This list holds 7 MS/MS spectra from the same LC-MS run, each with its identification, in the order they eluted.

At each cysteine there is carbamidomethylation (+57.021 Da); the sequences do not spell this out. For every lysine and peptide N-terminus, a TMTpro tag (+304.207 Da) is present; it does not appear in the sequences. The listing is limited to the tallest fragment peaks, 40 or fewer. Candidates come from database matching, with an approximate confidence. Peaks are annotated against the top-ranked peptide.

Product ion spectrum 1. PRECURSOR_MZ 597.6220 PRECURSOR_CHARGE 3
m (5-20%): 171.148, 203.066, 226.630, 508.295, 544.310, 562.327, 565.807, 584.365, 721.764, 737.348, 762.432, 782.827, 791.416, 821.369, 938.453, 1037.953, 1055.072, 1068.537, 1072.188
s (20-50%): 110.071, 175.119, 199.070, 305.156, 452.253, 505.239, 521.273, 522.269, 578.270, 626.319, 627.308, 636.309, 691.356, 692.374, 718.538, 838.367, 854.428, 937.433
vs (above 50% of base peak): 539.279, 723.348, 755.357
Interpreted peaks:
175.119 → y1
522.269 → y4
636.309 → y5
723.348 → y6
838.367 → y7
937.433 → y8
452.253 → b1
539.279 → b2
626.319 → b3
755.357 → b4
854.428 → b5
1068.537 → b7
505.239 → y4-NH3
521.273 → b2-H2O
691.356 → b4-CH4SO
737.348 → b4-H2O
203.066 → internal DS
Possible peptides:
1) M[+15.9949]SSEVVDSNPYSR, probability 0.99
Mods: oxidation on M1 | Share of listed intensity explained: 59% | Bond coverage: 10 of 12

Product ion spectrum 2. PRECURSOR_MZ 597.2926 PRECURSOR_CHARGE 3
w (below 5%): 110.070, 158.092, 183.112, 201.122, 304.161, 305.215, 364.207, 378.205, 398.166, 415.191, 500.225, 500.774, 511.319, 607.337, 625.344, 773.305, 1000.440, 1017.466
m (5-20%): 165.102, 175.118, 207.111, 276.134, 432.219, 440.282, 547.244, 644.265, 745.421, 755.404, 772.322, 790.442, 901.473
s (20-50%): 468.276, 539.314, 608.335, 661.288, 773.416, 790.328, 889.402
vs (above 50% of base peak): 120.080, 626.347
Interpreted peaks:
175.118 → y1
304.161 → y2
432.219 → y3
547.244 → y4
661.288 → y5
790.328 → y6
889.402 → y7
1017.466 → y8
468.276 → b1
539.314 → b2
626.347 → b3
773.416 → b4
901.473 → b5
158.092 → y1-NH3
415.191 → y3-NH3
644.265 → y5-NH3
772.322 → y6-H2O
773.305 → y6-NH3
1000.440 → y8-NH3
500.225 → y8-H2O++
608.335 → b3-H2O
755.404 → b4-H2O
440.282 → a1
511.319 → a2
745.421 → a4
276.134 → internal FQ
120.080 → imm(F)
305.215 → tag ion
Possible peptides:
1) YASFQVENDQER, probability 0.99
Mods: only the fixed ones | Share of listed intensity explained: 92% | Bond coverage: 11 of 11

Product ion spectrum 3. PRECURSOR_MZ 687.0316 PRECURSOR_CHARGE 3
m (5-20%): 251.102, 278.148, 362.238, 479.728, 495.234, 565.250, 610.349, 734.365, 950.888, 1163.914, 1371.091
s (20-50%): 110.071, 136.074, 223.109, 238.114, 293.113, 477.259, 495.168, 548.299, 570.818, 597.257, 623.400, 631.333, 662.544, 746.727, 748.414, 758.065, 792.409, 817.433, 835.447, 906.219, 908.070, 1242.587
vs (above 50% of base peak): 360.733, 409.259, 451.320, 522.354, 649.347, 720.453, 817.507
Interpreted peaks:
451.320 → y1
522.354 → y2
623.400 → y3
720.453 → y4
360.733 → y4++
817.507 → y5
409.259 → y5++
362.238 → b1
477.259 → b2
548.299 → b3
649.347 → b4
748.414 → b5
835.447 → b6
1242.587 → b9
631.333 → b4-H2O
817.433 → b6-H2O
223.109 → internal SY-CO
251.102 → internal SY
293.113 → internal YE
495.168 → internal SYED
136.074 → imm(Y)
Possible peptides:
1) GDATVSYEDPPTAK, probability 0.99
Mods: only the fixed ones | Share of listed intensity explained: 67% | Bond coverage: 11 of 13

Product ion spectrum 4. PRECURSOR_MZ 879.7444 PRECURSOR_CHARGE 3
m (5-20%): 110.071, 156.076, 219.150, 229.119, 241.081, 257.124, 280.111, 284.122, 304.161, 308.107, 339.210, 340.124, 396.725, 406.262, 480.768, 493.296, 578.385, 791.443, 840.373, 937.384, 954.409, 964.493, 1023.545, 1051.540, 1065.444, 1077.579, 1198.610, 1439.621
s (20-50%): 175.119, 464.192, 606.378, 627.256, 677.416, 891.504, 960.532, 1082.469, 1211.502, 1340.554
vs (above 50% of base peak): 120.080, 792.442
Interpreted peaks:
175.119 → y1
304.161 → y2
464.192 → y3
627.256 → y4
840.373 → y6
954.409 → y7
1082.469 → y8
1211.502 → y9
1340.554 → y10
1439.621 → y11
406.262 → b1
493.296 → b2
606.378 → b3
677.416 → b4
792.442 → b5
891.504 → b6
1051.540 → b7
1198.610 → b8
937.384 → y7-NH3
1065.444 → y8-NH3
578.385 → a3
1023.545 → a7
229.119 → internal VE
280.111 → internal CF-CO
308.107 → internal CF
120.080 → imm(F)
Possible peptides:
1) TSLADVCFVEEQNNVYCER, probability 0.99
Mods: only the fixed ones | Share of listed intensity explained: 79% | Bond coverage: 17 of 18

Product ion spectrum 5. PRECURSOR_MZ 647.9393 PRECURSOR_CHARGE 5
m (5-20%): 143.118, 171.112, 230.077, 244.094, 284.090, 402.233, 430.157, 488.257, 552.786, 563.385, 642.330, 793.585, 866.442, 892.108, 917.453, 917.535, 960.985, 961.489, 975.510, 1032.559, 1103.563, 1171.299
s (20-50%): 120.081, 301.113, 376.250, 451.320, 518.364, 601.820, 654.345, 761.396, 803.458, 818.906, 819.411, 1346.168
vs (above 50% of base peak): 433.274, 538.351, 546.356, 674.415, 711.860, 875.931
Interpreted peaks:
451.320 → y1
538.351 → y2
917.535 → y5
1032.559 → y6
654.345 → y8++
711.860 → y9++
761.396 → y10++
818.906 → y11++
875.931 → y12++
960.985 → y14++
376.250 → b1
433.274 → b2
546.356 → b3
674.415 → b4
803.458 → b5
975.510 → b7
1103.563 → b8
518.364 → a3
143.118 → internal GL-CO
171.112 → internal GL
230.077 → internal ND
244.094 → internal DQ
301.113 → internal GDQ
430.157 → internal QEGD
120.081 → imm(F)
819.411 → y11++ 13C
961.489 → y14++ 13C
Possible peptides:
1) AGLQEGDQVLAVNDVDFQDIEHSK, probability 0.99
Mods: only the fixed ones | Share of listed intensity explained: 79% | Bond coverage: 17 of 23

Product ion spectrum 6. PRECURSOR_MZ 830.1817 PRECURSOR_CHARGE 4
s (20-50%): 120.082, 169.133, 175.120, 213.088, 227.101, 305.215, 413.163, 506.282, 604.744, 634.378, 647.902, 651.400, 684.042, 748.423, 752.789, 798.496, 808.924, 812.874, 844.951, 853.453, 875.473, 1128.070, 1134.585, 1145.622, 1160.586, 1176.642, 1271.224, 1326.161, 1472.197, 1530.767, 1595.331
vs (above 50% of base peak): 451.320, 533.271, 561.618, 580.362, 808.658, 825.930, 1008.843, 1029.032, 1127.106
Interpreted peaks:
451.320 → y1
580.362 → y2
853.453 → y5
533.271 → y7++
1134.585 → y18++
1029.032 → b16++
1326.161 → b22++
825.930 → prec-NH3++++
305.215 → tag ion
Possible peptides:
1) MISEGLDPDLLERPDAPVPDGESEK, probability 0.90
Mods: only the fixed ones | Share of listed intensity explained: 28% | Bond coverage: 7 of 24

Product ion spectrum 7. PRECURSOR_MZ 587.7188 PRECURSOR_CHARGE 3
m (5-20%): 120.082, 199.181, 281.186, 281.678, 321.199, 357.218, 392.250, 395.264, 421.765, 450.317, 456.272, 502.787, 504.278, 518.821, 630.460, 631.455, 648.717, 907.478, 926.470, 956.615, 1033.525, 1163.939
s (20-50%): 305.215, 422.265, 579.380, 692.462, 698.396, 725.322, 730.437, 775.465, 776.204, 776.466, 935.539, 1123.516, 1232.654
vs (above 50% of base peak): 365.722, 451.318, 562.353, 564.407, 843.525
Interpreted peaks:
451.318 → y1
579.380 → y2
692.462 → y3
392.250 → b1
562.353 → b3
730.437 → b5
843.525 → b6
956.615 → b7
281.678 → y2-NH3++
395.264 → internal PALL
305.215 → tag ion
Possible peptides:
1) SLGPALLLLQK, probability 0.99
Mods: only the fixed ones | Share of listed intensity explained: 39% | Bond coverage: 8 of 10

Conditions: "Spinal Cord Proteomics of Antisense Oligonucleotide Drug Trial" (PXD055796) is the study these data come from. Species of origin: Homo sapiens. Sample conditions: run type: fraction series; material: spinal cord tissue; extract: high-pH reversed-phase peptide fraction; fraction: 54. The digestion used trypsin. How were the spectra acquired? On Orbitrap Astral, using HCD.